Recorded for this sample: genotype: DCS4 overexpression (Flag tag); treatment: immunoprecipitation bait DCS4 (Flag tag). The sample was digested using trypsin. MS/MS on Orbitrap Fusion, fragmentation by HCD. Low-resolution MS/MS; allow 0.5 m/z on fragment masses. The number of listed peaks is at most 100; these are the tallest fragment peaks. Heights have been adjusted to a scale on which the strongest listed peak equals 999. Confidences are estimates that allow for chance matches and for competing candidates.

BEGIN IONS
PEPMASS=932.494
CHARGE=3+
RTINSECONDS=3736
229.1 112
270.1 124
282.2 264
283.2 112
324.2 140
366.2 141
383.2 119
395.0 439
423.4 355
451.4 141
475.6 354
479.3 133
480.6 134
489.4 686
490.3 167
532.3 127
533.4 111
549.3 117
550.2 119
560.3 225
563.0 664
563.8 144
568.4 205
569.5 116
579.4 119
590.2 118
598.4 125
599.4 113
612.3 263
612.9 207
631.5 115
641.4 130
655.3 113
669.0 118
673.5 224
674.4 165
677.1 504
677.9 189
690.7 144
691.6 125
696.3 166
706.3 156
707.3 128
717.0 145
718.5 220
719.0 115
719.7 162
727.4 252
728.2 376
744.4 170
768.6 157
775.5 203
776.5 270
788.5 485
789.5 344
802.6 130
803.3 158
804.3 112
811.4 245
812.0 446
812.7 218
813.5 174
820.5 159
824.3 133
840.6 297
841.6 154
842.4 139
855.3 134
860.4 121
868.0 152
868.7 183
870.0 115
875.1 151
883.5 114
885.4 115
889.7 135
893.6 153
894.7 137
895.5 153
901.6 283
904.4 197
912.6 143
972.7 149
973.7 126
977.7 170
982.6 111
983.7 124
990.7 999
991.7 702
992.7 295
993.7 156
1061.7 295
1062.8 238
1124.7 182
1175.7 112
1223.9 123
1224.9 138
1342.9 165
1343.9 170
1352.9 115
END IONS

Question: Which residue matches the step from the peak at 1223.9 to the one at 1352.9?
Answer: With a residue mass of 129.0, glutamate (E) matches the gap of 129.0.

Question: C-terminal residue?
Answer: Alanine, written A.

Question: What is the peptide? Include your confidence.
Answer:
1. KLAGDQNLHFVETPALAPPEVHIDIA	very strong

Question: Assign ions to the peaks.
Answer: 568.4: y5, 893.6: y8, 990.7: y9, 1061.7: y10, 1342.9: y13, 840.6: b8, 977.7: b9, 489.4: b9²⁺, 1124.7: b10, 563.0: b10²⁺, 1223.9: b11, 1352.9: b12, 677.1: b12²⁺, 811.4: b15²⁺, 868.0: b16²⁺, 727.4: b7 or b13²⁺, 841.6: b8 isotope, 991.7: y9 isotope, 1062.8: y10 isotope, 1343.9: y13 isotope